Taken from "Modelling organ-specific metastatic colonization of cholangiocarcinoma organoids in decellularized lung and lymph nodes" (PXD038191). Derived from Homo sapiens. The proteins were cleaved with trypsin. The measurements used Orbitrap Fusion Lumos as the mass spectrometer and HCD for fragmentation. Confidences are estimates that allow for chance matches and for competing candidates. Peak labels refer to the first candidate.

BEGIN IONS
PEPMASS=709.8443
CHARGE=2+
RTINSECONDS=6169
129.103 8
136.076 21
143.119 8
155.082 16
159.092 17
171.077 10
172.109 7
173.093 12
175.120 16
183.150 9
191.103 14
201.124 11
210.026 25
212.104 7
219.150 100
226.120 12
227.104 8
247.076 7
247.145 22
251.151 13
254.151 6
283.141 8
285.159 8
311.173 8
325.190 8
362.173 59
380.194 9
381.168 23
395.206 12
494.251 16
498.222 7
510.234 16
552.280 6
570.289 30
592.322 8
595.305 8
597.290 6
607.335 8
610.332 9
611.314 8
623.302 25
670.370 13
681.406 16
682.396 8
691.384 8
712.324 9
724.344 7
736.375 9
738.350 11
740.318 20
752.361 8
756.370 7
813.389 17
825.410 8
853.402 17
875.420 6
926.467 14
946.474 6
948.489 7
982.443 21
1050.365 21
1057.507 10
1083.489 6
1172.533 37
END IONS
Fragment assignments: Imm-W (159.092), y2-H2O (173.093), y2 (191.103), a2 (219.150), b2 (247.145), b3 (362.173), internal-HLE (380.194), internal-GWH (381.168), internal-LGWH (494.251), y5-H2O (552.280), y5 (570.289), y6-H2O (738.350), y6 (756.370), y7 (813.389), y8 (926.467), y9 (1057.507), y10 (1172.533)
Ranking:
1. FVDMLGWHLETA (prob. 0.99)
PTMs: none; Elemental formula: C66H95N15O18S; Error: +2.8 ppm; Intensity explained: 44%; Precursor neutral mass: 1417.674 Da; Specificity: one end was not made by the enzyme; Residues the ladder does not order: F1-V2, H8-E10, T11-A12